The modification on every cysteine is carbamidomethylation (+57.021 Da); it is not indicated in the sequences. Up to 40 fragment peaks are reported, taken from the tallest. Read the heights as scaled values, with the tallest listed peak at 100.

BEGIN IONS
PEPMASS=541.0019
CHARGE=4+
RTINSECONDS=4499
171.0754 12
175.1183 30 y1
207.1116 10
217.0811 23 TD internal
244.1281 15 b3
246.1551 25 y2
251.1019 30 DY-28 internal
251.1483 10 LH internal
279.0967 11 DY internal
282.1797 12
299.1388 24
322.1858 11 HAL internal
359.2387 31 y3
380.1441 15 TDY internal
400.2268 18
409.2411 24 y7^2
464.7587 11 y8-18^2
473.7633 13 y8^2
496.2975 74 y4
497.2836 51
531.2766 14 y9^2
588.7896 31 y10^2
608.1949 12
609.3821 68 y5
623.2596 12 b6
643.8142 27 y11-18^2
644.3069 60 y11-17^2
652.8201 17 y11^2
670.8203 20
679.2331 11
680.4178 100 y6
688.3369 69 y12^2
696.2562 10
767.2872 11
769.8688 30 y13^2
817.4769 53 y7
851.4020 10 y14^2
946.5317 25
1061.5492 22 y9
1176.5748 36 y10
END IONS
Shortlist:
- SGVTDYYAQDDEHALHIAR | 99%
PTMs: none
Cleavages seen: 15 of 18
Neutral mass: 2159.978 Da

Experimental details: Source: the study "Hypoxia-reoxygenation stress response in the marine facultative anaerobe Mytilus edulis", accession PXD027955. Sample source (organism): Mytilus edulis. The sample: material: digestive gland mitochondria; extract: phosphoprotein enrichment; treatment: hypoxia-reoxygenation (10 min anoxia, 15 min reoxygenation). Proteins were subjected to digestion with trypsin. The measurements were made on Q Exactive.